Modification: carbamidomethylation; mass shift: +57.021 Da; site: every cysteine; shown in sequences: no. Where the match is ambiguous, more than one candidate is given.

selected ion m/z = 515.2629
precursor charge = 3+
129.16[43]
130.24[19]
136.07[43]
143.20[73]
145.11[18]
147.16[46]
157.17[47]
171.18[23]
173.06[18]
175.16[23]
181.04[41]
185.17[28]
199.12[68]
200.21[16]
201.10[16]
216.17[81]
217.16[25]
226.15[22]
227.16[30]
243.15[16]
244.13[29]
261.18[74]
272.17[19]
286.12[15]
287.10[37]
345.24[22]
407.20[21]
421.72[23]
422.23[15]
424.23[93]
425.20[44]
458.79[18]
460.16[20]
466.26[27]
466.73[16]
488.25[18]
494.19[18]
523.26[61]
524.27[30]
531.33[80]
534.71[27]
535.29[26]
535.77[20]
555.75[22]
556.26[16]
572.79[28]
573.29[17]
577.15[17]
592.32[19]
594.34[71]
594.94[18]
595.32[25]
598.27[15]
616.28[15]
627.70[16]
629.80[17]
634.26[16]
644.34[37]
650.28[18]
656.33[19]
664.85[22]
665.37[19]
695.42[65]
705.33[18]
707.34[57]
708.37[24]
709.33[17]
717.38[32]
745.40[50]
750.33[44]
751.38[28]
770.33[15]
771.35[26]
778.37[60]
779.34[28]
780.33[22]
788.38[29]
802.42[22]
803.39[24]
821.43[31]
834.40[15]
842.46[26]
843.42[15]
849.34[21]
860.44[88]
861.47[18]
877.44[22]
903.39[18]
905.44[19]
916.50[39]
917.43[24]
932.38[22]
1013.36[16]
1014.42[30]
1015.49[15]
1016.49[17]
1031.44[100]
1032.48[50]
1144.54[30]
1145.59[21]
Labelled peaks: y1-H2O at 129.16, imm. Y at 136.07, y1 at 147.16, b2-NH3 at 199.12, b2 at 216.17, y2-H2O at 243.15, y2-NH3 at 244.13, y2 at 261.18, b3 at 287.10, y3-NH3 at 407.20, y3 at 424.23, y4 at 523.26, y11²⁺ at 572.79, y5 at 594.34, y12²⁺ at 629.80, b6 at 650.28, y13²⁺ at 664.85, y6 at 695.42, b7 at 707.34, b7+i at 708.37, b8 at 778.37, b8+i at 779.34, b9 at 849.34, y10 at 1031.44, y10+i at 1032.48, y11 at 1144.54, y11+i at 1145.59
Possible peptides:
- SQALIDGAATAVYNK with a sodium ion in place of a proton (+21.982 Da); the site is not settled 90%
Species: Trichodesmium erythraeum; Neutral mass: 1542.767 Da

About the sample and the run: Biological source: Trichodesmium erythraeum IMS101. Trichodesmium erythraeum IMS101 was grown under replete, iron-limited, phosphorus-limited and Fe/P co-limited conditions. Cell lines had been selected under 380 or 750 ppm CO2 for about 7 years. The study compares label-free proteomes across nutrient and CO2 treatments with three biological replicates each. Enzyme used for proteolysis: trypsin. Source instrument: Orbitrap Fusion. Low-resolution MS/MS; allow 0.5 m/z on fragment masses.